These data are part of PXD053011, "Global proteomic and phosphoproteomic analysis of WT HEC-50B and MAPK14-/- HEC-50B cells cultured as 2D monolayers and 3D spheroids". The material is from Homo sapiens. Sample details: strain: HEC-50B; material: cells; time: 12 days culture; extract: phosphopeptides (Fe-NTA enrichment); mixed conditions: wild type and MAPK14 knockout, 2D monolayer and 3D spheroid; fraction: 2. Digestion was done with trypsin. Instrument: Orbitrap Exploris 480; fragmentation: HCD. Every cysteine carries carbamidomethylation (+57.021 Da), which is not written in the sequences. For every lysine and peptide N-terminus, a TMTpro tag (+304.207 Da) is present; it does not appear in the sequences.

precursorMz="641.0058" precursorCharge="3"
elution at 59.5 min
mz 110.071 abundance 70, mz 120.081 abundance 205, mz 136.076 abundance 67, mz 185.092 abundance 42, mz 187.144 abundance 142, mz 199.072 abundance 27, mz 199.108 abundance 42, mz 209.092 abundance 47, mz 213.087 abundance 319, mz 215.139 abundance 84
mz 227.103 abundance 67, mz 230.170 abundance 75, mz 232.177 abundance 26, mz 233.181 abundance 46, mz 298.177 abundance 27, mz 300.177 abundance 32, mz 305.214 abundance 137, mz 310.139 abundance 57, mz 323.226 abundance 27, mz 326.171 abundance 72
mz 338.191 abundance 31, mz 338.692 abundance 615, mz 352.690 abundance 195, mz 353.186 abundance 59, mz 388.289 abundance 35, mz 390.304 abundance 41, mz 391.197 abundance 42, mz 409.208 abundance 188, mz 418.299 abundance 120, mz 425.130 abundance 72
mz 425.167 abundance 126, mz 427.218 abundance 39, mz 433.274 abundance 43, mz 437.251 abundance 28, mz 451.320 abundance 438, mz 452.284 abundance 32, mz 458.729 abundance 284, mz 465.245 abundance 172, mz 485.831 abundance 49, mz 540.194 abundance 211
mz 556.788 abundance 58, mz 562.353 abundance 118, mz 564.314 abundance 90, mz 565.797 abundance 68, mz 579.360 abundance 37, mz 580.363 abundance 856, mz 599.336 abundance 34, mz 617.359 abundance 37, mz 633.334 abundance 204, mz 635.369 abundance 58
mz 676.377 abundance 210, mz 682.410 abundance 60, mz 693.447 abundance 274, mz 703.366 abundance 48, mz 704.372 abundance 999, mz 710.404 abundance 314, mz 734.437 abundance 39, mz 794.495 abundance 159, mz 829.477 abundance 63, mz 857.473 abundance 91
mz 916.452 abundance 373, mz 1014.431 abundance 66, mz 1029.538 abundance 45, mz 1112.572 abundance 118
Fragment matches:
185.092: int(PD-28)
187.144: int(LT-28)
213.087: int(PD)
215.139: int(LT)
305.214: tag ion
326.171: int(PDL)
427.218: int(PDLT)
437.251: a1
451.320: y1
465.245: b1
562.353: y2-18
564.314: b2
580.363: y2
633.334: b3-98
693.447: y3
704.372: b4-98
794.495: y4
916.452: b6-98
1014.431: b6
1029.538: b7-98
Sequences that fit:
#1 CVS[Phospho]APDLTIEK	99%
Mods: phosphorylation on S3
Molecular formula: C68[13C]14H140N15[15N]4O28PS
Monoisotopic mass: 1919.9925 Da
Precursor mass error: +1.6 ppm
Cleavages seen: 7 of 10
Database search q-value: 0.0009
From protein: E3 ubiquitin-protein ligase RNF169 (RNF169, Q8NCN4)
Protein positions: 337-347
Order not shown by the fragments: S3-D6